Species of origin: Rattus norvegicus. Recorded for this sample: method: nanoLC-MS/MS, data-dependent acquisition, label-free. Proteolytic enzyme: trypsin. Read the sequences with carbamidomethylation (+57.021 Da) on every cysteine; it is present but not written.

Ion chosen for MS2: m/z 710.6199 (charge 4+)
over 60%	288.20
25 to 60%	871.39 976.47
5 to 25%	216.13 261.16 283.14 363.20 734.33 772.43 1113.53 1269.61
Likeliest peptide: SKFLINGKPFYFQGVNKHEDSDIR
Assignment confidence: fairly confident, 90%
Other possibilities: none found
Modifications: none
Calculated mass: 2838.4453 Da
Mass error: +1.8 ppm
Bonds covered: 8 of 23
Protein: Beta-glucuronidase (Gusb, P06760)
Position in protein: 330-353
Organism: Rattus norvegicus
Neutral mass: 2838.450 Da
Residues the ladder does not order: S1-K2, L4-K8, P9-Q13, G14-V15, N16-K17, E19-D22, I23-R24
Ion assignments: 288.20: y2 +IR, 734.33: y6, 871.39: y7 +H, 1113.53: y9 +NK, 1269.61: y11 +GV, 976.47: y16^2, 216.13: b2 +SK, 363.20: b3 +F, 261.16: FL internal